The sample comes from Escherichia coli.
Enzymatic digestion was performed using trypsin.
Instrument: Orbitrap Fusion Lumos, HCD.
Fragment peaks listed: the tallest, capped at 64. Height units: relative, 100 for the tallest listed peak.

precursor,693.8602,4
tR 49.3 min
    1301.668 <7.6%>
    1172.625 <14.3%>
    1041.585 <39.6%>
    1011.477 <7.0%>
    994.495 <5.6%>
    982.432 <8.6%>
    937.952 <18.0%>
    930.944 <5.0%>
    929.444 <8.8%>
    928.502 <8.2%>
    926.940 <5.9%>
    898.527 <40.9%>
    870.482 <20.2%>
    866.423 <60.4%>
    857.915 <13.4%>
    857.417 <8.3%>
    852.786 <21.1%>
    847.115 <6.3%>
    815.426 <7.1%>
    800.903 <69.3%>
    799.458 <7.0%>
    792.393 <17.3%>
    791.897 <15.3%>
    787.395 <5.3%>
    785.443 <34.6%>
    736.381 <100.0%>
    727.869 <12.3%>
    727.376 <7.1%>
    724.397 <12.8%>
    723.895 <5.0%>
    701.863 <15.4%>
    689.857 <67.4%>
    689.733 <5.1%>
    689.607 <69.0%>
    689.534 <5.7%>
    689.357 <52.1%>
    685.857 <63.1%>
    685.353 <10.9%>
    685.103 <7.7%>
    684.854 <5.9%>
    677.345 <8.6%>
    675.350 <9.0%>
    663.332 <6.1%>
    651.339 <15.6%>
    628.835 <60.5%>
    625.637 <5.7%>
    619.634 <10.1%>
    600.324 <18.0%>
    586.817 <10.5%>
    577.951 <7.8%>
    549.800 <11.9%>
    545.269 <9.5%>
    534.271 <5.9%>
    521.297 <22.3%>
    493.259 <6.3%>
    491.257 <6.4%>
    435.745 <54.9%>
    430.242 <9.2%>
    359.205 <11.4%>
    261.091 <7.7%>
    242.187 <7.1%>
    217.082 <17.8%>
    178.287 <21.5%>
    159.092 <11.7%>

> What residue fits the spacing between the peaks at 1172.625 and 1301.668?
The distance between the peaks is 129.043, which fits the residue mass of glutamate (E), 129.043.

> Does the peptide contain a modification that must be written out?
Yes. On the peptide: methylation on E9.

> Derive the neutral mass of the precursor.
2771.412 Da, where the mass equals 4 times (m/z − 1.00728).

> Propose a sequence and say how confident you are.
TDLDKLVIE(me)METNGTIDPEEAIRR
ID confidence: strong

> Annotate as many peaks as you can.
- 870.48: y7
- 435.75: y7(2+)
- 493.26: y8(2+)
- 549.80: y9(2+)
- 600.32: y10(2+)
- 628.84: y11(2+)
- 685.86: y12(2+)
- 736.38: y13(2+)
- 491.26: y13(3+)
- 800.90: y14(2+)
- 534.27: y14(3+)
- 866.42: y15(2+)
- 577.95: y15(3+)
- 937.95: y16(2+)
- 625.64: y16(3+)
- 994.50: y17(2+)
- 663.33: y17(3+)
- 852.79: y22(3+)
- 217.08: b2
- 785.44: b7
- 898.53: b8
- 1041.59: b9
- 521.30: b9(2+)
- 1172.63: b10
- 586.82: b10(2+)
- 1301.67: b11
- 651.34: b11(2+)
- 701.86: b12(2+)
- 787.40: b14(2+)
- 677.35: y12-NH3(2+)
- 727.38: y13-H2O(2+)
- 727.87: y13-NH3(2+)
- 791.90: y14-H2O(2+)
- 792.39: y14-NH3(2+)
- 857.42: y15-H2O(2+)
- 857.92: y15-NH3(2+)
- 929.44: y16-NH3(2+)
- 689.36: precursor-H2O(4+)
- 689.61: precursor-NH3(4+)
- 242.19: KL internal
- 261.09: ME internal
- 689.86: precursor-NH3(4+) isotope